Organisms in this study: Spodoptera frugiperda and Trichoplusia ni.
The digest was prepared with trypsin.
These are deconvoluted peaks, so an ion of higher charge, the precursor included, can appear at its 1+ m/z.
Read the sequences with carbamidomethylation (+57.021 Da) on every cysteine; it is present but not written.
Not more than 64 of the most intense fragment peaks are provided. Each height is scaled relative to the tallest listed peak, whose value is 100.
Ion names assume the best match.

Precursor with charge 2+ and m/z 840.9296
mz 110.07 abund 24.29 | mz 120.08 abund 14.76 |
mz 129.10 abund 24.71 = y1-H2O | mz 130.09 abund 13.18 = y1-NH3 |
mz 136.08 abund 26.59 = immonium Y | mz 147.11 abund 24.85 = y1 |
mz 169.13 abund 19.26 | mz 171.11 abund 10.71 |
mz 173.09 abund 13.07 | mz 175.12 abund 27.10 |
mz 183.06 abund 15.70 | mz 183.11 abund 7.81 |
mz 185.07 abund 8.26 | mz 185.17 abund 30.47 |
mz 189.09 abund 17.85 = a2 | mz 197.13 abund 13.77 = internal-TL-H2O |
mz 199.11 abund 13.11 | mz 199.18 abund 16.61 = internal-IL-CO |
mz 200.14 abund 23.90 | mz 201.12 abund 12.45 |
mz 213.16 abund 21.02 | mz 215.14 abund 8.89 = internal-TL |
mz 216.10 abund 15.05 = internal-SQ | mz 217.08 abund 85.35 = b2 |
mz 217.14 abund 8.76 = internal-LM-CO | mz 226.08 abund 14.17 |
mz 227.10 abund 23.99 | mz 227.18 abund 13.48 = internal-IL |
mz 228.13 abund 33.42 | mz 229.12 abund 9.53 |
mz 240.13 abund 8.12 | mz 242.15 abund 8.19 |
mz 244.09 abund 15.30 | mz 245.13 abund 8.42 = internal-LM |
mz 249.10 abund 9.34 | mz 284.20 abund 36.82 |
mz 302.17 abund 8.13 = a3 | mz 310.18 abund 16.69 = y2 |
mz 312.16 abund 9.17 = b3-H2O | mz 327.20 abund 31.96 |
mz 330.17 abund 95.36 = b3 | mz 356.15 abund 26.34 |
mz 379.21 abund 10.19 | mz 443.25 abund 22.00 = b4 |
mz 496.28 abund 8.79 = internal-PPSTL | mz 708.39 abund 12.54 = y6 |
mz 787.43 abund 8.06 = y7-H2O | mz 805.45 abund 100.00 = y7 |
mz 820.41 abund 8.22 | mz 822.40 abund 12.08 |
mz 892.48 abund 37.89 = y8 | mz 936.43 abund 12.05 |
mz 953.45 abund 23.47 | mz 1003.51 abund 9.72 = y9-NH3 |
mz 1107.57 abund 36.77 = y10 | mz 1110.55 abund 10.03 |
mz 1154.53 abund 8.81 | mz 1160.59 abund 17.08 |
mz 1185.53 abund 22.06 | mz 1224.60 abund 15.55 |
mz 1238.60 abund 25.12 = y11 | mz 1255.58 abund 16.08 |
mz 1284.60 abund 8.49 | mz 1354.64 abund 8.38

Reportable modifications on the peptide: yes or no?
No.

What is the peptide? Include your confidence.
SEILMSQSPPSTLYK
P(correct): 99%